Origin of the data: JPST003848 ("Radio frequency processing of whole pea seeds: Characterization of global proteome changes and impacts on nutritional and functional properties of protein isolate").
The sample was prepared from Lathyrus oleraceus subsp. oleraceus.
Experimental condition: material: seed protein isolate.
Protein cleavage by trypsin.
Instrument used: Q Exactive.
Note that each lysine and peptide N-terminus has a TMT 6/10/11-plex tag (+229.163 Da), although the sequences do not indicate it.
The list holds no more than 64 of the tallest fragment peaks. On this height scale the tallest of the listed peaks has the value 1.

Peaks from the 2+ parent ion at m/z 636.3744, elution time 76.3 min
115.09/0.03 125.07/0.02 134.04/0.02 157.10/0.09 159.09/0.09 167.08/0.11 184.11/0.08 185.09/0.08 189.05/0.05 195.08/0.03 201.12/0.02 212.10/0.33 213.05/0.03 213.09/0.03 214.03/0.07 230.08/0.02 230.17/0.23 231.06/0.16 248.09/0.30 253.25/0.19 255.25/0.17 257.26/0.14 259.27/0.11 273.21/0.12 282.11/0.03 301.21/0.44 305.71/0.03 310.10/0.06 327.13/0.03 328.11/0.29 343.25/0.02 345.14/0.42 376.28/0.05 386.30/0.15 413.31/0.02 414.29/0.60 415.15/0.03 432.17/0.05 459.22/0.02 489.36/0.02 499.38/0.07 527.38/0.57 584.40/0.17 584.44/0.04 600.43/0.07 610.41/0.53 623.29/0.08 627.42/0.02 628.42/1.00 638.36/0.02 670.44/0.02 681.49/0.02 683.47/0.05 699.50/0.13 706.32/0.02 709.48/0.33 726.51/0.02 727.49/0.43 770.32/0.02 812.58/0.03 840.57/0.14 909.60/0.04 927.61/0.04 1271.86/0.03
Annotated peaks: 134.04: y1 | 248.09: y2 | 345.14: y3 | 432.17: y4 | 301.21: b1 | 414.29: b2 | 527.38: b3 | 628.42: b4 | 727.49: b5 | 840.57: b6 | 927.61: b7 | 230.08: y2-H2O | 231.06: y2-NH3 | 327.13: y3-H2O | 328.11: y3-NH3 | 415.15: y4-NH3 | 610.41: b4-H2O | 709.48: b5-H2O | 909.60: b7-H2O | 273.21: a1 | 386.30: a2 | 499.38: a3 | 600.43: a4 | 699.50: a5 | 812.58: a6 | 157.10: int SP-CO | 167.08: int SP-H2O | 184.11: int PN-CO | 185.09: int SP | 201.12: int TV | 212.10: int PN | 230.17: whole tag
Suggested sequence: AILTVLSPND - 99%
Modifications: only the fixed ones; Elemental formula: C54[13C]4H99N12[15N]O18; Precursor error: +0.5 ppm; Intensity explained: 80%; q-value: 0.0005; Observed mass: 1270.734 Da; Order not fixed by the main ion series: none